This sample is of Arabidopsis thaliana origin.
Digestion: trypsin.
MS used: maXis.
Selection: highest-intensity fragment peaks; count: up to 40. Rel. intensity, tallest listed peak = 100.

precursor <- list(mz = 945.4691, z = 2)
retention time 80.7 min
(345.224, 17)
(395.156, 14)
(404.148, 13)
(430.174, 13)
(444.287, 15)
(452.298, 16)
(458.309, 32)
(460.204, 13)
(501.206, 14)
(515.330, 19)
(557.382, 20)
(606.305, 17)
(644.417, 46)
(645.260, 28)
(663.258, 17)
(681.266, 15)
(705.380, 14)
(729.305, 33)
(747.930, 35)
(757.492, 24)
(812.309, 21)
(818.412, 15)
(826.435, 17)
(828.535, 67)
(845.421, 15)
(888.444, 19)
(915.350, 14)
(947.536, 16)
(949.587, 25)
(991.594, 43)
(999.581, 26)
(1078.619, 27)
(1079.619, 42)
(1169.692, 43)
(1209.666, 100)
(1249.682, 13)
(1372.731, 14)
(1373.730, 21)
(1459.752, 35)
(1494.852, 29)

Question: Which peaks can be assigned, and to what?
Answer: [(1209.666, "y11"), (828.535, "y8"), (644.417, "y6"), (991.594, "y9"), (1459.752, "y13"), (458.309, "y4"), (1078.619, "y10"), (757.492, "y7"), (1373.730, "y12 isotope"), (812.309, "b7"), (557.382, "y5"), (345.224, "y3"), (663.258, "b6-H2O"), (845.421, "y15^2+"), (681.266, "b6"), (1372.731, "y12")]

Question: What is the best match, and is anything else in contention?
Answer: EATESYMSYALSVLLGR
Estimated probability: 0.99
Other contenders: nothing close

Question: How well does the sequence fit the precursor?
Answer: Theoretical m/z = 945.4693, thus error = -0.2 ppm.

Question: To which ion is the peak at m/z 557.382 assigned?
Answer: The peak at m/z 557.382 is assigned to y5, which represents the last 5 residues (VLLGR), charge 1+.

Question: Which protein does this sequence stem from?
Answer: DNA gyrase subunit A, chloroplastic/mitochondrial (GYRA, Q9CAF6), residues 109 to 125; it is shared, with other genes numbering 1.

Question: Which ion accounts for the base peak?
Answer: mz=1209.666; ion=y11; description=the last 11 residues (MSYALSVLLGR), charge 1+